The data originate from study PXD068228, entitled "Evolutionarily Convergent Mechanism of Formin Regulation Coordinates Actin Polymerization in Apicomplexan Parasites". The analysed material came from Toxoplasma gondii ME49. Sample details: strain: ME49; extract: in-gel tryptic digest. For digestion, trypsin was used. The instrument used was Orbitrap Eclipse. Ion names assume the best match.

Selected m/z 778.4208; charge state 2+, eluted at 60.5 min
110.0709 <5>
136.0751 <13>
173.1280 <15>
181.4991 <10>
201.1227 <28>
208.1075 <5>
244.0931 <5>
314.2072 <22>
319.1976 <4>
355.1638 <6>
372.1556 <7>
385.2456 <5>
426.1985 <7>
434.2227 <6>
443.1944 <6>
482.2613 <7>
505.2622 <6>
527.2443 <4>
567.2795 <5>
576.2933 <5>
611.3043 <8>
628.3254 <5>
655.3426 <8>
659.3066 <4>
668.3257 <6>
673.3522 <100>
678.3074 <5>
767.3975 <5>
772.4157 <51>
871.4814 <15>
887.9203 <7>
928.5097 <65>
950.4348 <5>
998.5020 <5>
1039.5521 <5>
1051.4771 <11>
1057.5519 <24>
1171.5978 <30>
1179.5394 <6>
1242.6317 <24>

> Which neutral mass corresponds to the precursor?
1554.827 Da = 2 × (m/z − 1.00728).

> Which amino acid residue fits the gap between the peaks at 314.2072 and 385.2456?
gap=71.0384; residue=alanine (A); residue mass=71.0371

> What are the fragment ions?
173.1280 a2 | 201.1227 b2 | 244.0931 int NE | 314.2072 b3 | 319.1976 y3 | 355.1638 int PAAD | 385.2456 b4 | 426.1985 int PAADA | 434.2227 y4 | 482.2613 b5-NH3 | 505.2622 y5 | 527.2443 int PAADAT | 576.2933 y6 | 611.3043 b6-NH3 | 628.3254 b6 | 655.3426 y7-H2O | 668.3257 b7-NH3 | 673.3522 y7 | 767.3975 b8-NH3 | 772.4157 y8 | 871.4814 y9 | 928.5097 y10 | 1039.5521 y11-H2O | 1057.5519 y11 | 1171.5978 y12 | 1242.6317 y13

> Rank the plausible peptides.
#1 SLLANEGVVPAADATK (prob. 0.99)